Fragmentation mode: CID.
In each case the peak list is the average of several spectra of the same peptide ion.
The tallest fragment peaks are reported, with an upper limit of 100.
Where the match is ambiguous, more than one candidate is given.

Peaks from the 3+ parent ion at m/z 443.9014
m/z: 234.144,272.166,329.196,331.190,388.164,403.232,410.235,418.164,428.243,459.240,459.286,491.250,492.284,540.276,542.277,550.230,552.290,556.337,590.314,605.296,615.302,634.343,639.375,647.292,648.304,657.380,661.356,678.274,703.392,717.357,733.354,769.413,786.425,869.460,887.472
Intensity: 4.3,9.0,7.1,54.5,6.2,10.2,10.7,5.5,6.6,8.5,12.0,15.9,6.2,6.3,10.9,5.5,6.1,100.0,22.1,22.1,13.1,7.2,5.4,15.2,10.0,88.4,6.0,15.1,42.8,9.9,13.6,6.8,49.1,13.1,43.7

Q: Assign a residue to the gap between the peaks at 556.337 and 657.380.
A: The difference is 101.043, which corresponds to threonine (T), residue mass 101.048.

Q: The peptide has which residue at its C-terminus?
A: Residue: lysine (K).

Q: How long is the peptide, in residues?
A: Length: 12 residues.

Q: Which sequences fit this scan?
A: EVDVTETPKPSK [secure]

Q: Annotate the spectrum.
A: 234.144 y2; 329.196 y6^2+; 331.190 y3; 410.235 int. PKPS; 459.286 y4; 542.277 y10-H2O^2+; 556.337 y5; 639.375 y6-H2O; 657.380 y6; 786.425 y7; 869.460 y8-H2O; 887.472 y8

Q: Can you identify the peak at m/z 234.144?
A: The ion y2 accounts for m/z 234.144: the last 2 residues (SK), charge 1+.